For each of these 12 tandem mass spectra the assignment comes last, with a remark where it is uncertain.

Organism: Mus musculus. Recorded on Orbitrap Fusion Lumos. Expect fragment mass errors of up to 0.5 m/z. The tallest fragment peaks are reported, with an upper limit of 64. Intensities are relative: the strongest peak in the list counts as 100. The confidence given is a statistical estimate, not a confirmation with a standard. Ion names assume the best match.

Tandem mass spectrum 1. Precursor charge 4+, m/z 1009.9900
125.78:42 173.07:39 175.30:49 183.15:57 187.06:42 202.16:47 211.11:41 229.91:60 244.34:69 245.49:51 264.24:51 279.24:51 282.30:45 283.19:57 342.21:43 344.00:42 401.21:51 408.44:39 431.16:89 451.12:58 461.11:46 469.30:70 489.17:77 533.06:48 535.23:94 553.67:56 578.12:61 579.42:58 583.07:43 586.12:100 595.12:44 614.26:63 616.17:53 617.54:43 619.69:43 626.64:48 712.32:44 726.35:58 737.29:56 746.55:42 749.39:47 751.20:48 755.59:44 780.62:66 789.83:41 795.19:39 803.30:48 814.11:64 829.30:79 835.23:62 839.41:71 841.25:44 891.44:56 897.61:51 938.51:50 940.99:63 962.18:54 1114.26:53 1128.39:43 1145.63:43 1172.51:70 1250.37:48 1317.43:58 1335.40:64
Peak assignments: none made
Candidate: no reliable match

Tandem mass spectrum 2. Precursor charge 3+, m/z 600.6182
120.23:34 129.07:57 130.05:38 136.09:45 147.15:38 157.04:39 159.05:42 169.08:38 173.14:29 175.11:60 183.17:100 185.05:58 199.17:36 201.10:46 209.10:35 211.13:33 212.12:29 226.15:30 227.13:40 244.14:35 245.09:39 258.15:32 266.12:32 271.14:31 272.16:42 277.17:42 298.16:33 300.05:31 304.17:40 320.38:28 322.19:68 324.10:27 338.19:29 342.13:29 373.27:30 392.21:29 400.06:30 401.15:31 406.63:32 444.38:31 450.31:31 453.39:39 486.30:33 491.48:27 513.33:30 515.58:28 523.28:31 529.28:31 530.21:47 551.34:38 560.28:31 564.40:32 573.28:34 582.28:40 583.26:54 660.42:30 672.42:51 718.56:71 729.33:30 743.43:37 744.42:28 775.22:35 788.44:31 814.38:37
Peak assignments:
175.11 y1
201.10 a2
298.16 b3-H3PO4
304.17 y2
515.58 b12-H3PO4++
523.28 b6-H3PO4
530.21 y4
564.40 b12++
672.42 y6
743.43 y7
814.38 y8
Candidate: DLS[Phospho]PGAPPAVAAAAPEER with an M+1 precursor (99%)
From protein: Probable E3 ubiquitin-protein ligase HECTD2 (Hectd2, Q8CDU6)
Location: 7-24
Species: Mus musculus

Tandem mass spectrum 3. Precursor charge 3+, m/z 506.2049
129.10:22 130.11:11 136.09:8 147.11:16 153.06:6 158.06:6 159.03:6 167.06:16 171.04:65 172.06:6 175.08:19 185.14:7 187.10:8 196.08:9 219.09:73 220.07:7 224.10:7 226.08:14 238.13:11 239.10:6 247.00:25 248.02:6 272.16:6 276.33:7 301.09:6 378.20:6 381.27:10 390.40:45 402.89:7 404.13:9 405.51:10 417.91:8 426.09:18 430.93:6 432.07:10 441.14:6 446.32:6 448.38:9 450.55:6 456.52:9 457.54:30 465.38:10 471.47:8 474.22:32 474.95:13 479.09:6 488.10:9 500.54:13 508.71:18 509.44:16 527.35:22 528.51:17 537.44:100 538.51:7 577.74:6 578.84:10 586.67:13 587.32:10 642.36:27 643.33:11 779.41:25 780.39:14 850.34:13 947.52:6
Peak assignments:
158.06 y1-NH3
175.08 y1
219.09 a2
247.00 b2
381.27 y6-H2O++
390.40 y6++
426.09 y3
448.38 b12+++
465.38 y8-H2O++
500.54 precursor-H2O+++
508.71 y9-H3PO4++
527.35 y4
537.44 y10-H3PO4++ or b10-H2O++
586.67 y10++ or y11-H3PO4++
642.36 y5
643.33 y5 isotope
779.41 y6
780.39 y6 isotope
850.34 y7
947.52 y8
Candidate: DMVGS[Phospho]PAHDTNHR (99%)
From protein: Voltage-gated inwardly rectifying potassium channel KCNH2 (Kcnh2, O35219)
Location: 136-148
Species: Mus musculus

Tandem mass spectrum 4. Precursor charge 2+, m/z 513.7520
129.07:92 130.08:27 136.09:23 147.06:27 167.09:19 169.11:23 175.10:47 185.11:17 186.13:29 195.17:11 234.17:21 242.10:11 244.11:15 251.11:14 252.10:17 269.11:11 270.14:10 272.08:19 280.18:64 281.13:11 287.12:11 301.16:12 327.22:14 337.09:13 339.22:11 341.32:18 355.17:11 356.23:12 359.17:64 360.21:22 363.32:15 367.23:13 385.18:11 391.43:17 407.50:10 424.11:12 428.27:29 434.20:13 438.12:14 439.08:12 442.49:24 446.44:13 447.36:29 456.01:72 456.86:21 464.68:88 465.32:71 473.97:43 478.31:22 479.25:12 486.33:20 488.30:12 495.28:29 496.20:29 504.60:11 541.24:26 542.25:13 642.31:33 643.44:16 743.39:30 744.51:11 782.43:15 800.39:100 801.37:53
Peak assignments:
169.11 b2-NH3
175.10 y1
186.13 b2
244.11 y2-H2O
269.11 b3-H2O
287.12 b3
359.17 y3
360.21 y3 isotope
428.27 y4-H3PO4
464.68 precursor-H3PO4++
504.60 precursor-H2O++
541.24 y5-H3PO4
542.25 y5-H3PO4 isotope
642.31 y6-H3PO4
643.44 y6-H3PO4 isotope
743.39 y7-H3PO4
744.51 y7-H3PO4 isotope
800.39 y8-H3PO4
801.37 y8-H3PO4 isotope
Candidate: KGTTIS[Phospho]PSR (70%); KGTT[Phospho]ISPSR (20%); KGTTISPS[Phospho]R (5%)
Same sequence; the site is what is uncertain.
From protein: Tau-tubulin kinase 1 (Ttbk1, Q6PCN3)
Location: 1029-1037
Species: Mus musculus

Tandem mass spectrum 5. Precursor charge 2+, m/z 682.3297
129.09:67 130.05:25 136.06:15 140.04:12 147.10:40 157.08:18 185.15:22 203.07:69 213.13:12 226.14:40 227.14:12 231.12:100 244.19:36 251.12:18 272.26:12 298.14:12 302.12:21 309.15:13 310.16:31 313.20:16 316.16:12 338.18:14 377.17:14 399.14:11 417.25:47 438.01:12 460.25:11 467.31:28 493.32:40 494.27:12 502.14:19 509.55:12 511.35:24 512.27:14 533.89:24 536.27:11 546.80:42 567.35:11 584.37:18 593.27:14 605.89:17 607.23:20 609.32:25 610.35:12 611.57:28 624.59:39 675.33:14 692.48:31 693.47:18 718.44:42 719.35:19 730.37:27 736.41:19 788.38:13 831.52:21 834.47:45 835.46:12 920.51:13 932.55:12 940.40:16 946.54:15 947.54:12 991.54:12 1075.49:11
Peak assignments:
129.09 y1-H2O
147.10 y1
203.07 a2
213.13 b2-H2O
226.14 y2-H2O
231.12 b2
244.19 y2
302.12 b3
313.20 y3-H3PO4
399.14 b4-H2O
417.25 b4
511.35 y5-H3PO4
512.27 y4 or b5-H2O
567.35 y10++
609.32 y5
610.35 y5 isotope
736.41 y7-H3PO4
834.47 y7
947.54 y8
Candidate: TEADLPKPTS[Phospho]PK (90%); TEADLPKPT[Phospho]SPK (5%)
Same sequence; the site is what is uncertain.
From protein: SH3 domain-binding protein 1 (Sh3bp1, P55194)
Location: 526-537
Species: Mus musculus

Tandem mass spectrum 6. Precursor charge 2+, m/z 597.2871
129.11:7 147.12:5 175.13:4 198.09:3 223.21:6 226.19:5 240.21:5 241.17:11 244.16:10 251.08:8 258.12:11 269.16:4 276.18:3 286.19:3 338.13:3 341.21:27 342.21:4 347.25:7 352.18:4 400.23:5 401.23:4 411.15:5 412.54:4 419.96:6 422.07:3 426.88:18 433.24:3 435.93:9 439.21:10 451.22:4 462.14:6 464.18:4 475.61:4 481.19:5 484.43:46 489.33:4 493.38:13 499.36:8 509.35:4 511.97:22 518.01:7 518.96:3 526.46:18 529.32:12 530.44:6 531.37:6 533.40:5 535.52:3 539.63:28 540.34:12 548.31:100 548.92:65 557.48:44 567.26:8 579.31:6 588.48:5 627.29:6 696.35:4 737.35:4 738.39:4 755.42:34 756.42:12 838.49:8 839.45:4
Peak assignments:
129.11 y1-H2O
147.12 y1
226.19 y2-H2O
240.21 b2-H2O
241.17 b2-NH3
244.16 y2
258.12 b2
341.21 b3-H3PO4
400.23 y3
411.15 a3
422.07 b3-NH3
426.88 b7-H3PO4++
439.21 b3
529.32 y4
548.31 precursor-H3PO4++
567.26 b5-H3PO4
696.35 b6-H3PO4
737.35 y6-H2O
738.39 y6-NH3
755.42 y6
756.42 y6 isotope
838.49 y7-H3PO4
839.45 y7-H3PO4 isotope
Candidate: TRT[Phospho]PEERPK (80%); T[Phospho]RTPEERPK (15%)
Same sequence; the site is what is uncertain.
From protein: Amyloid-beta A4 precursor protein-binding family A member 2 (Apba2, P98084)
Location: 305-313
Species: Mus musculus

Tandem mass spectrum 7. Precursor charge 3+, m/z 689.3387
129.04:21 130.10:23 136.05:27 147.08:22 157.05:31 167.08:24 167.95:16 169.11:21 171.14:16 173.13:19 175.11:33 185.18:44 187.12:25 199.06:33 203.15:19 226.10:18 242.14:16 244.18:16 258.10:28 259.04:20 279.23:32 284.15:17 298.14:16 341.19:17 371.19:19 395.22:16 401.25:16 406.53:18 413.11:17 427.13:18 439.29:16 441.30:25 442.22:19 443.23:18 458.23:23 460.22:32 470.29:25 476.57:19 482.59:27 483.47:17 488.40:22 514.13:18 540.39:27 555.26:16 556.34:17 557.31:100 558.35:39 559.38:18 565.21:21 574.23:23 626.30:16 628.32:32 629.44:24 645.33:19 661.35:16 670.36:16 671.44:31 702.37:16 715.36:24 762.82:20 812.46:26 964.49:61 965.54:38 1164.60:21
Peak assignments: none made
Candidate: none found

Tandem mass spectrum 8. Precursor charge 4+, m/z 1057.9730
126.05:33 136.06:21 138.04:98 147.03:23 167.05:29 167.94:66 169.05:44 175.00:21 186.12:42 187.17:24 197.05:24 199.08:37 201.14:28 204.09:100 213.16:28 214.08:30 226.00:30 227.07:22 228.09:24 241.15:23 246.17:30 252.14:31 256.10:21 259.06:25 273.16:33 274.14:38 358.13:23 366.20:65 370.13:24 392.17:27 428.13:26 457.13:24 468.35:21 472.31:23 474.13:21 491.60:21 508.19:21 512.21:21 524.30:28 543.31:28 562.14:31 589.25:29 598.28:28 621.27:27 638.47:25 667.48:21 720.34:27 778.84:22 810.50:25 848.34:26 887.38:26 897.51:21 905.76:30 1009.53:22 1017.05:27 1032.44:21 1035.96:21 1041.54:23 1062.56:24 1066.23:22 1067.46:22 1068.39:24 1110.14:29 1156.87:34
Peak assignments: none made
Candidate: no peptide assigned

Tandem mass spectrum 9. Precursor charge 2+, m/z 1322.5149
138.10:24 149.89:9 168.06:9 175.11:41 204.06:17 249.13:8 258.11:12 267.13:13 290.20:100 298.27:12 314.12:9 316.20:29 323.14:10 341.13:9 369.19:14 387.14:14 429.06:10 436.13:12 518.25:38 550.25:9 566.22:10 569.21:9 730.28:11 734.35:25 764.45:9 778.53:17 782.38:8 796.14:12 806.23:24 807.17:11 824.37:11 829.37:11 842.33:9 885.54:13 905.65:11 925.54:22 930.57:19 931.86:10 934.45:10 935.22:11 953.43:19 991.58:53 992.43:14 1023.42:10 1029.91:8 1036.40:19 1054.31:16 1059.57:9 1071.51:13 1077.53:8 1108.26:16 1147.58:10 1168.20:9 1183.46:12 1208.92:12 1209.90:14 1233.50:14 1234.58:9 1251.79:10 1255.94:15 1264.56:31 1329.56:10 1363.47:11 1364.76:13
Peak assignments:
175.11 y1
290.20 y2
316.20 b3
369.19 b4-H2O
387.14 b4
518.25 y4
734.35 y6
778.53 b16-H3PO4++
806.23 b9-H2O
807.17 b9-H2O isotope
824.37 b9
842.33 b17-H3PO4++
930.57 y16-H3PO4++
953.43 b10
991.58 y8
992.43 y8 isotope
1036.40 b11-H2O
1054.31 b11
1071.51 b21-H3PO4++
1183.46 b12
Candidate: EGEAAGGDHETES[Phospho]TSDKETDIDDR (45%); EGEAAGGDHETESTS[Phospho]DKETDIDDR (30%); EGEAAGGDHETEST[Phospho]SDKETDIDDR (20%)
Same sequence; the site is what is uncertain.
From protein: Phosphatidate cytidylyltransferase 1 (Cds1, P98191)
Location: 23-46
Species: Mus musculus

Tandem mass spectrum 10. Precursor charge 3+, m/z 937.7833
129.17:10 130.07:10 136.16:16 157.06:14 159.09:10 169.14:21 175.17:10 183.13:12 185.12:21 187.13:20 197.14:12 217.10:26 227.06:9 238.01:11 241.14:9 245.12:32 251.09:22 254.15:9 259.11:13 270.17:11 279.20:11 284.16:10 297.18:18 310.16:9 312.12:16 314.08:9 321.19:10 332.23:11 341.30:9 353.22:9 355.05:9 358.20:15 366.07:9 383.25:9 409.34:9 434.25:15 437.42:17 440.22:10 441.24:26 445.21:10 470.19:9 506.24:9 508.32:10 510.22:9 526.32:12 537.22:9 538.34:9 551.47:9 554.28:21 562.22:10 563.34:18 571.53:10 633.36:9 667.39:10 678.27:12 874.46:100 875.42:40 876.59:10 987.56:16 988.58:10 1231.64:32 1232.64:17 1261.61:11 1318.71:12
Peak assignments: none made
Candidate: unknown

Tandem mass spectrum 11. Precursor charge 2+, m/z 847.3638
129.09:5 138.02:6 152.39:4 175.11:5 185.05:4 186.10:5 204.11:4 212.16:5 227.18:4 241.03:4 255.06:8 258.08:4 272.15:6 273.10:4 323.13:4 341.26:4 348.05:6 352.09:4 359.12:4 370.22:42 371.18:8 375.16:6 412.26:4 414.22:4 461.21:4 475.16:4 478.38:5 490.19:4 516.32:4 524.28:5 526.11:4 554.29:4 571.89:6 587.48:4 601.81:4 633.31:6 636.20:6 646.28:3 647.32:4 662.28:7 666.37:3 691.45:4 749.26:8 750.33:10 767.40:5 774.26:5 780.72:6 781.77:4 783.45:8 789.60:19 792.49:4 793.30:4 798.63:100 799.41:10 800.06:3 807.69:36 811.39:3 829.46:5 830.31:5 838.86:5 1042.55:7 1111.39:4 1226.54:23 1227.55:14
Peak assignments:
175.11 y1
227.18 b2-NH3
255.06 y2-NH3
272.15 y2
341.26 y3-H2O
359.12 y3
370.22 b4-H3PO4
371.18 b4-H3PO4 isotope
516.32 y5-NH3
554.29 b6-H3PO4
691.45 y7
774.26 y8-H2O
792.49 y8
798.63 precursor-H3PO4++
1042.55 y10
1111.39 y11-H2O
1226.54 y12
1227.55 y12 isotope
Candidate: SRGS[Phospho]PSSYTSASSSPR (75%); SRGSPS[Phospho]SYTSASSSPR (10%); S[Phospho]RGSPSSYTSASSSPR (5%)
Same sequence; the site is what is uncertain.
From protein: Epsin-3 (Epn3, Q91W69)
Location: 172-187
Species: Mus musculus

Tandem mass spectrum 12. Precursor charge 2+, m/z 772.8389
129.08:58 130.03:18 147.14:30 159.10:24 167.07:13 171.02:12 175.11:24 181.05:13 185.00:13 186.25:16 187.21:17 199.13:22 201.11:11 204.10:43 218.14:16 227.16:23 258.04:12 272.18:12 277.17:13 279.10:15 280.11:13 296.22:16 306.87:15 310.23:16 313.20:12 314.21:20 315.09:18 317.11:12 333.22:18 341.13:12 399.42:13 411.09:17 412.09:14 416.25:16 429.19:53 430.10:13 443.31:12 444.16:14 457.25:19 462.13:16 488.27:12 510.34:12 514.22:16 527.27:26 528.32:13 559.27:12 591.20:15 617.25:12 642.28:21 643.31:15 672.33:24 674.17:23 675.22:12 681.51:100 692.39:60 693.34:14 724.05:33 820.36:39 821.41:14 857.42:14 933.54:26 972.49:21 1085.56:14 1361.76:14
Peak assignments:
129.08 y1-H2O
147.14 y1
186.25 y2-H2O
201.11 b2
204.10 y2
333.22 y3
429.19 b8-H3PO4++
462.13 y4
514.22 b5-H3PO4
591.20 y5
692.39 y6
693.34 y6 isotope
724.05 precursor-H3PO4++
820.36 y7
821.41 y7 isotope
933.54 y8
Candidate: LST[Phospho]DDLKTEEEGK (95%)
From protein: Sodium channel regulatory subunit beta-2 (Scn2b, Q56A07)
Location: 191-203
Species: Mus musculus